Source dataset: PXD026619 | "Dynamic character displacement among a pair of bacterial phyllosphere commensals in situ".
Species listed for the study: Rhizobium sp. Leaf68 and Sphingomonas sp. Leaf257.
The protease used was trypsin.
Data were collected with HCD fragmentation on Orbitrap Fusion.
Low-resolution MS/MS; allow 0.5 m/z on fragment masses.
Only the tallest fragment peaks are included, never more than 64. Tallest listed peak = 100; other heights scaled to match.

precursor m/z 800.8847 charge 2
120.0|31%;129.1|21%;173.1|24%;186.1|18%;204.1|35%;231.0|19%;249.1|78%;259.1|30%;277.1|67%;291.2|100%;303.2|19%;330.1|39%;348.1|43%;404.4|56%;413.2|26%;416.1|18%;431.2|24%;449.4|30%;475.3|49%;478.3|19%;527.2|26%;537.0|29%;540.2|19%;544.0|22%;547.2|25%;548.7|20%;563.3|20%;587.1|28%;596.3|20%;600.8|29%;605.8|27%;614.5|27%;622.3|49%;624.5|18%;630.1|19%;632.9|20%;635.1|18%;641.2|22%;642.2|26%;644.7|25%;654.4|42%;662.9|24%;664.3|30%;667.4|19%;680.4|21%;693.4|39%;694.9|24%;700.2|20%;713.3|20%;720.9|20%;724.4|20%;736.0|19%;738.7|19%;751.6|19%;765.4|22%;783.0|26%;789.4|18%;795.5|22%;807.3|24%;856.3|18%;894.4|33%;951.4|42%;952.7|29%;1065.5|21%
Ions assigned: y2 at 204.1; y3 at 291.2; y5 at 475.3; y6 at 622.3; y7 at 693.4; y8 at 807.3; y9 at 894.4; y10 at 951.4; y11 at 1065.5; y14^2 at 662.9; b2 at 277.1; b3 at 348.1; y1-18 at 129.1; y2-18 at 186.1; y8-18 at 789.4; b2-18 at 259.1; b3-18 at 330.1; b4-18 at 431.2; a2 at 249.1; y4 or y8^2 at 404.4; imm. F at 120.0
Candidate: EFATSNGSNAFALSGK (uncertain); else EFATSNGSNAFAISGK (uncertain)
Neutral mass: 1599.755 Da